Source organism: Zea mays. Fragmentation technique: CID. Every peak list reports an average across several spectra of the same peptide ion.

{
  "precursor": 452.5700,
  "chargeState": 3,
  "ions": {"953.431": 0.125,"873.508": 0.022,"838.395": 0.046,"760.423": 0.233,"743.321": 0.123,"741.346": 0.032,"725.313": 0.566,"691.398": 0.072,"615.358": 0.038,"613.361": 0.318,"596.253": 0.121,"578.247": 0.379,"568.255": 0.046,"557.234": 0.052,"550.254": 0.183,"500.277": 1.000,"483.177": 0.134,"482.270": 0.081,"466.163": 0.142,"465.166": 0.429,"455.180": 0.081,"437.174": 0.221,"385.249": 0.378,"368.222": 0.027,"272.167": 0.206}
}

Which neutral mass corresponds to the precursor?
1354.688 Da, which is the difference m/z − 1.00728 multiplied by 3.

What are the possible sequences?
- ETDHLFLDLPR 0.99

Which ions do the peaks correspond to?
- 500.277: y4
- 725.313: b6-18
- 465.166: b4-18
- 578.247: b5-18
- 385.249: y3
- 613.361: y5
- 760.423: y6
- 272.167: y2
- 466.163: b4-18 M+1
- 483.177: b4
- 953.431: b8-18
- 743.321: b6
- 596.253: b5
- 455.180: a4
- 482.270: y4-18
- 838.395: b7-18
- 568.255: a5
- 368.222: y3-17
- 873.508: y7